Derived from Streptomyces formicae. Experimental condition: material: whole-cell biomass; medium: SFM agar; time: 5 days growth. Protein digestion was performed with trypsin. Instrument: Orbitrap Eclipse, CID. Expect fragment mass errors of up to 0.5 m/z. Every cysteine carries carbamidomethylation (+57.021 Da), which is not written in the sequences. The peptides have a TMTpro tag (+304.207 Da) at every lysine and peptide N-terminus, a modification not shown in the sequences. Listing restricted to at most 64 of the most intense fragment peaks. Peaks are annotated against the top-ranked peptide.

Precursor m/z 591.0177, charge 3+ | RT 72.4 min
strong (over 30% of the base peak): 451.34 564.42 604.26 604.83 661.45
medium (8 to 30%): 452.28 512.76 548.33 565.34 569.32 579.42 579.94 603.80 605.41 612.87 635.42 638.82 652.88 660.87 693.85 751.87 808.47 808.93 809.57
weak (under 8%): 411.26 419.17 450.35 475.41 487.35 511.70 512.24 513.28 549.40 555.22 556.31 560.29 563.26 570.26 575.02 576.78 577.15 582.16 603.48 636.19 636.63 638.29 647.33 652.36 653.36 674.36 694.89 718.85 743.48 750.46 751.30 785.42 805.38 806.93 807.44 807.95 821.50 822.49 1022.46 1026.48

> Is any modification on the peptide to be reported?
No.

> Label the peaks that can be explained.
y1+: 451.34
y1+ isotope: 452.28
b2+: 475.41
y2+: 564.42
y2+ isotope: 565.34
b4+: 603.48
b10++: 604.26
y3+: 635.42
b11++: 660.87
b5+: 674.36
b6+: 821.50
b8+: 1022.46

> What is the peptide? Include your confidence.
GLAGAFNSNAIK
How sure: 99%

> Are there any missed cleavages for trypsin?
There are none.

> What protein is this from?
ATP synthase gamma chain (atpG, A0A291QG19), residues 87 to 98.

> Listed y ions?
y1, y2 and y3.

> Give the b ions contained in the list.
b2, b4, b5, b6, b8, b10 and b11.